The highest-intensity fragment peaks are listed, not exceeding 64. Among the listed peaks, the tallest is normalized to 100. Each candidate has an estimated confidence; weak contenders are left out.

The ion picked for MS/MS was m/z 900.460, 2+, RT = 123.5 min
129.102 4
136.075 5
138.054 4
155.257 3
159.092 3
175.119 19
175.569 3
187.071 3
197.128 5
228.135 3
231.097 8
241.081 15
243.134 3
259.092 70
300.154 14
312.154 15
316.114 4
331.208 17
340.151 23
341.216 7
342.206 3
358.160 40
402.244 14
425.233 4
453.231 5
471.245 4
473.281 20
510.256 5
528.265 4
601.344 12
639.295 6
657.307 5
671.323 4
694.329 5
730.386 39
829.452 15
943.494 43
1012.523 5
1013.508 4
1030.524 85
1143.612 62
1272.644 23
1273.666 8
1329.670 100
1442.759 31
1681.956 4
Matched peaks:
- 175.12: y1
- 331.21: y3
- 402.24: y4
- 473.28: y5
- 601.34: y6
- 730.39: y7
- 829.45: y8
- 943.49: y9
- 1030.52: y10
- 1143.61: y11
- 1272.64: y12
- 1329.67: y13
- 1442.76: y14
- 259.09: b2
- 358.16: b3
- 471.25: b4
- 528.27: b5
- 657.31: b6
- 1012.52: y10-H2O
- 1013.51: y10-NH3
- 241.08: b2-H2O
- 340.15: b3-H2O
- 453.23: b4-H2O
- 510.26: b5-H2O
- 639.30: b6-H2O
- 231.10: a2
- 187.07: internal-GE
- 228.14: internal-AGV
- 243.13: internal-EL
- 300.15: internal-LGE
Peptide candidates:
1. EEVLGELSNVEQAAGVR	confident
Explained intensity: 90%; Bond coverage: 14 of 16; Species: Mus musculus; Precursor neutral mass: 1798.905 Da

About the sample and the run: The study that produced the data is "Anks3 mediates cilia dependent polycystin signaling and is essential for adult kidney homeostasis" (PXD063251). Source organism: Mus musculus. Recorded for this sample: strain: Pkd1 flox/flox; Pax8rtTA; TetOCre; material: primary kidney cell culture; extract: anti-Anks3 immunoprecipitate, 75 kDa gel band. The digesting enzyme was trypsin. The instrument used was Q Exactive Plus.